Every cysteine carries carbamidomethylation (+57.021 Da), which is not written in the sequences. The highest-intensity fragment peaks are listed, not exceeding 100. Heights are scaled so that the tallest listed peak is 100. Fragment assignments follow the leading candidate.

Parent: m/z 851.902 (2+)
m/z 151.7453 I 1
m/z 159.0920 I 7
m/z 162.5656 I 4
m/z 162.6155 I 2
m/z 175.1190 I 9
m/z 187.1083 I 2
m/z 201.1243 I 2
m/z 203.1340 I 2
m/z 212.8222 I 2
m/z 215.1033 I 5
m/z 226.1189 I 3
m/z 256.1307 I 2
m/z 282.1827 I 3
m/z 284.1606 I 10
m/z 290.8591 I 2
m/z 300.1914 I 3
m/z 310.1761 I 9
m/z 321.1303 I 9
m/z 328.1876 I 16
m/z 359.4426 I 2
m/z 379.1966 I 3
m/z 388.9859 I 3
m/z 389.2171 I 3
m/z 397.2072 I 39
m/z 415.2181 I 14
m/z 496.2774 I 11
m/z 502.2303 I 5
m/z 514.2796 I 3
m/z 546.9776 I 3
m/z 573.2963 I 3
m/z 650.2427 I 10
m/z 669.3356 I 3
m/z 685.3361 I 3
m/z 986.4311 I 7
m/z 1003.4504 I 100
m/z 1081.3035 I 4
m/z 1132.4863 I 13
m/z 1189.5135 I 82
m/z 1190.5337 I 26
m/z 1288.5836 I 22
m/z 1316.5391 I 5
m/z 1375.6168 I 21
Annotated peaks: 175.1190: y1, 389.2171: y3, 1003.4504: y8, 502.2303: y8^2, 1132.4863: y9, 1189.5135: y10, 1288.5836: y11, 1375.6168: y12, 215.1033: b2, 328.1876: b3, 415.2181: b4, 986.4311: y8-NH3, 310.1761: b3-H2O, 397.2072: b4-H2O, 496.2774: b5-H2O, 187.1083: a2, 300.1914: a3, 201.1243: internal LS, 226.1189: internal PQ
Proposed peptide: [Acetyl]-ATLSVGEPQEMEVDR - confident, 99%
Modified residues: acetylation on the N-terminus | Theoretical neutral mass: 1701.7880 Da | Cleavages seen: 8 of 14 | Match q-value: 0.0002 | From protein: Protein phosphatase 1 regulatory subunit 7 (ppp1r7, A0A6P6JQU4)

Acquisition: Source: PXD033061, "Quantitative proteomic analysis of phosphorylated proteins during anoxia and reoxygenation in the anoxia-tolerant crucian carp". Sample source (organism): Carassius carassius. For digestion, trypsin was used. Data were collected on Q Exactive.